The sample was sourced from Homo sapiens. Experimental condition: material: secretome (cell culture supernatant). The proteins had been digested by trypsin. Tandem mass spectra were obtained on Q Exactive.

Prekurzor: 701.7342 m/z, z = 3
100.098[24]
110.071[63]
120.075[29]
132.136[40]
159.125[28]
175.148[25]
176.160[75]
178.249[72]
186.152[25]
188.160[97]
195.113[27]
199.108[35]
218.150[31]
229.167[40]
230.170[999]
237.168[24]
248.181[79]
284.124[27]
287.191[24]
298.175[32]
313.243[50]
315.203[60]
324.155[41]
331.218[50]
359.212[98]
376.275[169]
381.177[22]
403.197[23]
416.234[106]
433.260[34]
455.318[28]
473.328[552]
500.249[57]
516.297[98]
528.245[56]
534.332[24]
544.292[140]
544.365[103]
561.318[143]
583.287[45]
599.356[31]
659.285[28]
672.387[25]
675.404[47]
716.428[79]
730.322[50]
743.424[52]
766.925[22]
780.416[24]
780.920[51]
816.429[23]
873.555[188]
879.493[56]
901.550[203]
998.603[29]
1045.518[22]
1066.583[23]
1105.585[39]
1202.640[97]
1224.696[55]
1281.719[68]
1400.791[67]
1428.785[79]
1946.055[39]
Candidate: (+229.16)-EGQK(+229.16)PPEGFMAPK(+229.16)
Estimated probability: 99%
Mods: a TMT 6/10/11-plex tag on the N-terminus, a TMT 6/10/11-plex tag on K4 and a TMT 6/10/11-plex tag on K13 | Molecular formula: C87[13C]12H158N19[15N]3O25S | Calculated mass: 2102.1803 Da | Mass error: +0.2 ppm | Backbone bonds with an ion: 11 of 12 | Protein: Bifunctional 3'-phosphoadenosine 5'-phosphosulfate synthase 1 (PAPSS1, O43252) | Residues: 597-609 | Taxon: Homo sapiens
Peak labels: 376.275 is y1+, 473.328 is y2+, 237.168 is y2++, 544.365 is y3+, 675.404 is y4+, 879.493 is y6+, 1105.585 is y8+, 1202.640 is y9+, 359.212 is b1+, 416.234 is b2+, 544.292 is b3+, 901.550 is b4+, 998.603 is b5+, 1224.696 is b7+, 1281.719 is b8+, 1428.785 is b9+, 780.416 is b10++, 455.318 is y2-H2O+, 331.218 is a1+, 516.297 is a3+, 873.555 is a4+, 1400.791 is a9+, 195.113 is int(PP), 284.124 is int(PEG), 324.155 is int(PPE), 381.177 is int(PPEG), 528.245 is int(PPEGF), 659.285 is int(PPEGFM), 230.170 is tag ion